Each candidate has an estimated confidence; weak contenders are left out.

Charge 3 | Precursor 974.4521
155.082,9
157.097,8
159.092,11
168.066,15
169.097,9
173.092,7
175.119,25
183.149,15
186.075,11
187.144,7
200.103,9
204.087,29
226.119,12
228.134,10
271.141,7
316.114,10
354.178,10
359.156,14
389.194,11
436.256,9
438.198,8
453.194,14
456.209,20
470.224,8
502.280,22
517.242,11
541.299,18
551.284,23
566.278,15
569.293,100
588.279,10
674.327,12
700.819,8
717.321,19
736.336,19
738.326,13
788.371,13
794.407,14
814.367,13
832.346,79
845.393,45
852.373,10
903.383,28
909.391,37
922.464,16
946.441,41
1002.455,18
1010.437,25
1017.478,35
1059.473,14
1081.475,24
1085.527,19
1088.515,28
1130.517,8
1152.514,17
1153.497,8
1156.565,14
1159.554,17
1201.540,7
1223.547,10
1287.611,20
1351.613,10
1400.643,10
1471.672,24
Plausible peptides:
1. VGDSPIPGAGAYAEDAVGAAAATGNGDIMM[+15.9949]R, probability 60%
2. VGDSPIPGAGAYAEDAVGAAAATGNGDIM[+15.9949]MR, probability 40%
The site of the modification is ambiguous.
Protein match: N(4)-(Beta-N-acetylglucosaminyl)-L-asparaginase (AGA, A0A5F5PLI4)
Identified fragments under the best match: 175.119 (y1) | 453.194 (y3) | 566.278 (y4) | 738.326 (y6) | 852.373 (y7) | 909.391 (y8) | 1010.437 (y9) | 1081.475 (y10) | 1152.514 (y11) | 1223.547 (y12) | 1351.613 (y14) | 157.097 (b2) | 359.156 (b4) | 456.209 (b5) | 569.293 (b6) | 794.407 (b9) | 922.464 (b11) | 1085.527 (b12) | 1156.565 (b13) | 1400.643 (b15) | 1471.672 (b16) | 389.194 (y3-CH4SO) | 502.280 (y4-CH4SO) | 674.327 (y6-CH4SO) | 788.371 (y7-CH4SO) | 845.393 (y8-CH4SO) | 946.441 (y9-CH4SO) | 1017.478 (y10-CH4SO) | 1088.515 (y11-CH4SO) | 1159.554 (y12-CH4SO) | 1287.611 (y14-CH4SO) | 438.198 (b5-H2O) | 551.284 (b6-H2O) | 541.299 (a6) | 155.082 (internal PG) | 173.092 (internal AT) | 200.103 (internal AGA) | 226.119 (internal PGA) | 228.134 (internal AVG) | 271.141 (internal GAAA) | 316.114 (internal AED) | 354.178 (internal PGAGA) | 436.256 (internal PIPGA) | 517.242 (internal PGAGAY)

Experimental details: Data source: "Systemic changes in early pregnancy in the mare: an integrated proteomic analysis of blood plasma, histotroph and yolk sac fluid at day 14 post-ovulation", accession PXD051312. Taxon: Equus caballus. The digestion used trypsin. Ion dissociation was performed by HCD.